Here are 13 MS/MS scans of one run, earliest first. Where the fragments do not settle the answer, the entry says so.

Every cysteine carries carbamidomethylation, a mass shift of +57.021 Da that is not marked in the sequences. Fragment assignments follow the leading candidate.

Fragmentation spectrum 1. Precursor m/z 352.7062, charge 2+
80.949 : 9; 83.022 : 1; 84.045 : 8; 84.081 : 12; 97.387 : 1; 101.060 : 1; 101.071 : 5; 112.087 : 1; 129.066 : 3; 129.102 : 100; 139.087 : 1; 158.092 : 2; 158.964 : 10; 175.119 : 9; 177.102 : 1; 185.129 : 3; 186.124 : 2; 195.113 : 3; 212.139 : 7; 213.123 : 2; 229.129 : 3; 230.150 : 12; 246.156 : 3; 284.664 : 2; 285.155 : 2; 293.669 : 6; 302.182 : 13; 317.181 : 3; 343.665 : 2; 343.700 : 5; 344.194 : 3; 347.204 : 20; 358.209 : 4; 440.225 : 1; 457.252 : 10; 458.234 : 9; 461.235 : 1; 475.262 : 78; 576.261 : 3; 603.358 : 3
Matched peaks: none made
Sequence: unidentified

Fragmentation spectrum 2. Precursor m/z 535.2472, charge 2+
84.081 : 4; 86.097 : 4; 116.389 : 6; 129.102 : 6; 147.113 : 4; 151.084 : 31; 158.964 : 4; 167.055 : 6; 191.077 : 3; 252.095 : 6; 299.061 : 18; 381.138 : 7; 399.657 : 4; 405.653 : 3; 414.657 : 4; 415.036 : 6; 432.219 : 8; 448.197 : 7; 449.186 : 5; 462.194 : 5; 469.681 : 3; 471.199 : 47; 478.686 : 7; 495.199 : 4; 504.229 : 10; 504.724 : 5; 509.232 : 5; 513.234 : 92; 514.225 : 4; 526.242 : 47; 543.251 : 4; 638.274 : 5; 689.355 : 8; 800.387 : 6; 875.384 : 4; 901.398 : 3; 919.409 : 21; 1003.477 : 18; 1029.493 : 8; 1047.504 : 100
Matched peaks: 432.219 (y3 +QER), 509.232 (b4), 638.274 (b5 +E), 448.197 (b7^2 +QE), 543.251 (y4-18), 526.242 (parent-18^2), 86.097 (immonium L/I)
Sequence: LHEEEQER (prob. 0.45)

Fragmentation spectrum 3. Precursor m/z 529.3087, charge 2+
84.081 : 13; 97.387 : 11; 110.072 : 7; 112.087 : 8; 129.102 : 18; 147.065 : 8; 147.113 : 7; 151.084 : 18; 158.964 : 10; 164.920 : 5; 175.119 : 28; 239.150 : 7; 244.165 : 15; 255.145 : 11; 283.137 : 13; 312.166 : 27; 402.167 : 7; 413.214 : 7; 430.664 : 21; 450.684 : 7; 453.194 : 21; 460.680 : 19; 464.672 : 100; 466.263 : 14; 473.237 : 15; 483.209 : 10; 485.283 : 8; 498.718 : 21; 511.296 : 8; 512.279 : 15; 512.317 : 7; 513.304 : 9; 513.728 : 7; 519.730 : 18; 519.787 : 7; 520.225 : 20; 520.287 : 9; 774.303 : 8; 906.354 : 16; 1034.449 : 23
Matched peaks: 175.119 (y1 +R), 512.317 (b5), 84.081 (immonium K-17), 112.087 (immonium R-17)
Sequence: KPSAKAKGDR (prob. 0.50); else KERAAAAAAAK (prob. 0.15)

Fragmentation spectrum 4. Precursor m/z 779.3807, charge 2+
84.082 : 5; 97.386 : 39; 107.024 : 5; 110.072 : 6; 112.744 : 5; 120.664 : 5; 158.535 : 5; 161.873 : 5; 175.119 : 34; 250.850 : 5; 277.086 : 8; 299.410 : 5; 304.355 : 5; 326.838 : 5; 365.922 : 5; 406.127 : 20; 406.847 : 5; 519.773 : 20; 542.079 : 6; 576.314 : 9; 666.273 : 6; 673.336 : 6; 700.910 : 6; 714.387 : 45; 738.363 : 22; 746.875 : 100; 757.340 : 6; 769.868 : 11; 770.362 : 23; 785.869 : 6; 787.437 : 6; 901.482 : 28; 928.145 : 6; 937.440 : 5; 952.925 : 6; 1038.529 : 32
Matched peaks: none made
Sequence: unidentified

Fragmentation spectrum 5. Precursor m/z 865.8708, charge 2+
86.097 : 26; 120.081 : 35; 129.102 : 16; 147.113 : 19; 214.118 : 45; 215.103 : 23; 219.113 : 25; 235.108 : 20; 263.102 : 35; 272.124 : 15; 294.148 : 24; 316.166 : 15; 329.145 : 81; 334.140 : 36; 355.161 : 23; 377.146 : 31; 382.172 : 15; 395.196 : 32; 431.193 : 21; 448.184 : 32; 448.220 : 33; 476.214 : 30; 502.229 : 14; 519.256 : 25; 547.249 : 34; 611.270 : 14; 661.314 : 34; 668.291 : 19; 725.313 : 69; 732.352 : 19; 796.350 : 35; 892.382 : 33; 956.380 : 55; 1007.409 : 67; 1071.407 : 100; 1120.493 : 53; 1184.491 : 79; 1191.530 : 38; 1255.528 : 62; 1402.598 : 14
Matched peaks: 147.113 (y1 +K), 294.148 (y2 +M[Oxidation]), 395.196 (y3 +T), 611.270 (y5 +SE), 668.291 (y6 +G), 725.313 (y7 +G), 796.350 (y8 +A), 956.380 (y9 +C), 1071.407 (y10 +D), 1184.491 (y11 +L), 1255.528 (y12 +A), 1402.598 (y13 +F), 214.118 (b3 +GGV), 329.145 (b4 +D), 476.214 (b5 +F), 547.249 (b6 +A), 129.102 (y1-18), 661.314 (y7-64), 732.352 (y8-64), 892.382 (y9-64), 1007.409 (y10-64), 1120.493 (y11-64), 1191.530 (y12-64), 448.220 (a5), 519.256 (a6), 215.103 (internal VD), 219.113 (internal FA), 235.108 (internal DF-28), 263.102 (internal DF), 272.124 (internal GVD), 334.140 (internal DFA), 86.097 (immonium L/I), 120.081 (immonium F)
Sequence: GGVDFALDCAGGSETM[Oxidation]K (prob. 0.99)

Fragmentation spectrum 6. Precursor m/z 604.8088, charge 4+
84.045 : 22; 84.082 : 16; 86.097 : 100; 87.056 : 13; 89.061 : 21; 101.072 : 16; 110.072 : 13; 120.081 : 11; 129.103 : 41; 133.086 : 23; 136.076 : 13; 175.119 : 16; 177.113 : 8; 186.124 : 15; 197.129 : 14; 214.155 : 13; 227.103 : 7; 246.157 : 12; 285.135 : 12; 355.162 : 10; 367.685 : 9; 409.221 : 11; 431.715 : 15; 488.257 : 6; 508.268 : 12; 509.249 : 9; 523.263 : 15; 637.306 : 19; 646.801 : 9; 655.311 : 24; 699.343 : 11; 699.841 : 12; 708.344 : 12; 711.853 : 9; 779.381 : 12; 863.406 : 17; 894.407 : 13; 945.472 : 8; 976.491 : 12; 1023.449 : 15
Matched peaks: none made
Sequence: unidentified

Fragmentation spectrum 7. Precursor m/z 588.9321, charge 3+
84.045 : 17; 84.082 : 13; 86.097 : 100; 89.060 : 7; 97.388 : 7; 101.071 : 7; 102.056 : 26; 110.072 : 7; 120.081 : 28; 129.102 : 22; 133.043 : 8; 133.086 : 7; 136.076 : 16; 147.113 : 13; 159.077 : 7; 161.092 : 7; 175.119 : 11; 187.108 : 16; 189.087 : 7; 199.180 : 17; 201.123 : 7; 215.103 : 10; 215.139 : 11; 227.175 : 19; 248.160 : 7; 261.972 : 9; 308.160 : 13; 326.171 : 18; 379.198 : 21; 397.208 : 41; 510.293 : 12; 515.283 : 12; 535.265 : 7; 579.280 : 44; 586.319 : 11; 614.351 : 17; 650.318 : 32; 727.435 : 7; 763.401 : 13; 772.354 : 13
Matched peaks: 147.113 (y1 +K), 248.160 (y2 +T), 772.354 (y6), 535.265 (y9^2 +PSL), 189.087 (b2 +TS), 129.102 (y1-18), 161.092 (a2), 84.045 (immonium E-18), 84.082 (immonium K-17), 86.097 (immonium L/I), 102.056 (immonium E), 120.081 (immonium F), 133.043 (immonium C(cam)), 136.076 (immonium Y)
Sequence: TSACFEPSLDYM[Oxidation]VTK (prob. 0.90)

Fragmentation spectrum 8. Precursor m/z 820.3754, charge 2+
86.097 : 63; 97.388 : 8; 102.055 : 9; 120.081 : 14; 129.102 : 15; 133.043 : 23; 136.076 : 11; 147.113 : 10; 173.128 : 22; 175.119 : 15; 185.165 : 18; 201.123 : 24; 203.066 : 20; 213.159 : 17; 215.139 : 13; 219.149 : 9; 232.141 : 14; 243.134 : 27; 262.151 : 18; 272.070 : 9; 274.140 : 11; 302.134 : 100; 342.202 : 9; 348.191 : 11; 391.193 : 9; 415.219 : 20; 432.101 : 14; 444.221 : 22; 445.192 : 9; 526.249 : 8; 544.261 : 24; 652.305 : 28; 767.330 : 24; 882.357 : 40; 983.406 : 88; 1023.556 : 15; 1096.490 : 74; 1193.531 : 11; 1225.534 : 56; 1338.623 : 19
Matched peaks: none made
Sequence: not identified

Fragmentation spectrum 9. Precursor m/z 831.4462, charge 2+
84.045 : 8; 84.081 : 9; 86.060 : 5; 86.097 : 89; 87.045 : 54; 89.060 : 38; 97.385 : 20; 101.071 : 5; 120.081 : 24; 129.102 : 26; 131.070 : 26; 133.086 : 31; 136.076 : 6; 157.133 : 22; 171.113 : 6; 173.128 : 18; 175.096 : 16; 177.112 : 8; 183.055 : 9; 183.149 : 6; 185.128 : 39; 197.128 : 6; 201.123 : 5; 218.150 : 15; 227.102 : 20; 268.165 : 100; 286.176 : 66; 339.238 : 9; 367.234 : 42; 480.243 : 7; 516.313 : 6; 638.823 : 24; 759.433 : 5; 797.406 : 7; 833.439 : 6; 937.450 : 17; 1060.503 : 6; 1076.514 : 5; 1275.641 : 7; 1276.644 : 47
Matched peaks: none made
Sequence: no peptide assigned

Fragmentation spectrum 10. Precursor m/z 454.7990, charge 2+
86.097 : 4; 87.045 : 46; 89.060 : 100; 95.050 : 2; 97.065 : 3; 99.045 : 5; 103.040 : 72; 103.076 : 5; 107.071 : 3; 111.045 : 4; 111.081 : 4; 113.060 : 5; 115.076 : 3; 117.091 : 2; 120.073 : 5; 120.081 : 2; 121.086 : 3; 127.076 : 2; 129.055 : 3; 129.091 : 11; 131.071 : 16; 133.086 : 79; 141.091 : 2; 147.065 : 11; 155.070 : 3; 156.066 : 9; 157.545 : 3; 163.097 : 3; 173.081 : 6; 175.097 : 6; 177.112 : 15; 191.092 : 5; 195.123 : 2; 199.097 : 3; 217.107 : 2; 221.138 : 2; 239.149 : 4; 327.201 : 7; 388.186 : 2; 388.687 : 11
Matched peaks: none made
Sequence: unidentified

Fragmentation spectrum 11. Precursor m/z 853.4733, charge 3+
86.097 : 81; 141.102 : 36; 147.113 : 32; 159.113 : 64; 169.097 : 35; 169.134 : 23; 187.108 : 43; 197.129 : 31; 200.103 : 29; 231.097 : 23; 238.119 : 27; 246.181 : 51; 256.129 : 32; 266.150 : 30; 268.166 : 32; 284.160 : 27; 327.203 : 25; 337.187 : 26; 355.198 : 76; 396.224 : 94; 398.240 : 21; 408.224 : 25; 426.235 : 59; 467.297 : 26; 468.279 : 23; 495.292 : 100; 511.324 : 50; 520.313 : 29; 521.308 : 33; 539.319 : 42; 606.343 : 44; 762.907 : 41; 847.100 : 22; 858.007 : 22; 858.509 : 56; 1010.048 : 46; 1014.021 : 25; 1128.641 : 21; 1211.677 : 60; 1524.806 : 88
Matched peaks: none made
Sequence: not identified

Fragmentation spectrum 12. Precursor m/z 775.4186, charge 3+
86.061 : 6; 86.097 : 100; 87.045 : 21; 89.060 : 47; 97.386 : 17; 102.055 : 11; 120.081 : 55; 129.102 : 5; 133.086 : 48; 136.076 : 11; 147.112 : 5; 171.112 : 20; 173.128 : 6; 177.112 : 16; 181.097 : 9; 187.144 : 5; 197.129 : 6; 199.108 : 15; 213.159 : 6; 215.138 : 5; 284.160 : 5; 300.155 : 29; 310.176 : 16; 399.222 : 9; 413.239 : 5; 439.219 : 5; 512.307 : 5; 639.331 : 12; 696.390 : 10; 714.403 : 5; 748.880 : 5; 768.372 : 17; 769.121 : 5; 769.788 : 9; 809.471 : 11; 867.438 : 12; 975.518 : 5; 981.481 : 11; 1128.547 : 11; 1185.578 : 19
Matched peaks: none made
Sequence: not identified

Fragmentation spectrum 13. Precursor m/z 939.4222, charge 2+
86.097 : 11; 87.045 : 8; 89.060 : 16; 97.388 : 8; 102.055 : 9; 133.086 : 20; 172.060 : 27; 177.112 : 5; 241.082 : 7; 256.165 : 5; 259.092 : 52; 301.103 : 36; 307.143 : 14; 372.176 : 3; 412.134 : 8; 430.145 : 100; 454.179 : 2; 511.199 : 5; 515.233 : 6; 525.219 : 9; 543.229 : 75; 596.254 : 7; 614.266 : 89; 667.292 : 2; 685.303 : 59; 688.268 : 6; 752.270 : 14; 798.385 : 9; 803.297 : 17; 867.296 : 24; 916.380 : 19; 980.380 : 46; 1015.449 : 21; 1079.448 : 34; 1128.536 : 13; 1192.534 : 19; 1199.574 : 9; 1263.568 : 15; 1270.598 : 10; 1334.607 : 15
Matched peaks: none made
Sequence: unassigned

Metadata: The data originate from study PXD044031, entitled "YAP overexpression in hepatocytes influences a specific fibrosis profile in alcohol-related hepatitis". Material from Homo sapiens was analysed. The study examines fibrogenesis in severe alcohol-related hepatitis and how YAP-activated hepatocytes influence myofibroblast stimulation. Bulk proteomics compared soluble and insoluble protein fractions of liver tissue from patients with severe alcohol-related hepatitis, alcohol-related cirrhosis and healthy controls. Experimental condition: material: liver tissue; extract: insoluble fraction (RIPA pellet re-extraction). Protease for the digest: trypsin. The instrument was Q Exactive Plus, and the fragmentation method was HCD.